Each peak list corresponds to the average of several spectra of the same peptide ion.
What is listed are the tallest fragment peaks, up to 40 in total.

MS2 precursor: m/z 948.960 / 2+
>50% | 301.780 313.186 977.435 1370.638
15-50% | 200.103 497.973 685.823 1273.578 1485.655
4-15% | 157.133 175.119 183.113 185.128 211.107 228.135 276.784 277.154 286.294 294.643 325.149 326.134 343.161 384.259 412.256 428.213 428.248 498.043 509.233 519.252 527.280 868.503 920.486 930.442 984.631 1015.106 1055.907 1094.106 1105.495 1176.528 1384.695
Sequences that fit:
  LAQVDPPAQPTMETQDR: firm, 99%
Calculated mass: 1895.9047 Da | Explained intensity: 68% | Bond coverage: 10 of 16 | Organism: Escherichia coli
Annotation: 175.119 = y1, 519.252 = y4, 977.435 = y8, 1105.495 = y9, 1176.528 = y10, 1273.578 = y11, 1370.638 = y12, 685.823 = y12^2+, 1485.655 = y13, 185.128 = b2, 313.186 = b3, 412.256 = b4, 527.280 = b5, 920.486 = b9, 157.133 = a2, 384.259 = a4, 200.103 = int(AQ), 228.135 = int(QV), 343.161 = int(QVD)

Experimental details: The sample was obtained from Escherichia coli. The fragments were produced by HCD.